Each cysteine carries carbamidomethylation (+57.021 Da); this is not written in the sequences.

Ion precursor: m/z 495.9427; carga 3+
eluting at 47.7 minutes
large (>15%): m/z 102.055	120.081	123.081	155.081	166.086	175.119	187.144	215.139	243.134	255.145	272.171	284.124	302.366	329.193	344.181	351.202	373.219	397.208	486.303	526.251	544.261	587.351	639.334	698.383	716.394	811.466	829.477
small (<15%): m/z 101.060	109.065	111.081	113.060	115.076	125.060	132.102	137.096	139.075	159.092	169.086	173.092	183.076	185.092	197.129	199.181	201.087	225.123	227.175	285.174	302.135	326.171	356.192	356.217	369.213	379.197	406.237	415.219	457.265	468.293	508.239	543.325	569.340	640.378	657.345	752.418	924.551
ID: EATLEILETLTPR - confident, 99%
Modified residues: none | Molecular formula: C65H112N16O23 | Monoisotopic mass: 1484.8086 Da | Precursor mass error: -1.6 ppm | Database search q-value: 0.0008 | Measured neutral mass: 1484.806 Da | Stretches of unproven order: E1-A2
Annotation:
mz,ion
175.119,y1
272.171,y2
373.219,y3
486.303,y4
587.351,y5
716.394,y6
829.477,y7
201.087,b2
302.135,b3
415.219,b4
544.261,b5
657.345,b6
255.145,y2-NH3
356.192,y3-NH3
468.293,y4-H2O
569.340,y5-H2O
285.174,y5-H2O²⁺
698.383,y6-H2O
811.466,y7-H2O
406.237,y7-H2O²⁺
924.551,y8-H2O
183.076,b2-H2O
284.124,b3-H2O
397.208,b4-H2O
526.251,b5-H2O
639.334,b6-H2O
752.418,b7-H2O
102.055,a1
173.092,a2
187.144,TL-CO internal
197.129,TL-H2O internal
199.181,IL-CO internal
215.139,TL internal
225.123,LE-H2O internal
227.175,IL internal
243.134,LE internal
326.171,TLE-H2O internal
344.181,TLE internal
356.217,LEI internal
457.265,TLEI internal

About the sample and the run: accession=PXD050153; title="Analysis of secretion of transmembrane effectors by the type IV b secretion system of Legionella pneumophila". In terms of species, the sample is from Legionella pneumophila. enzyme=trypsin. MS/MS on Q Exactive, fragmentation by HCD.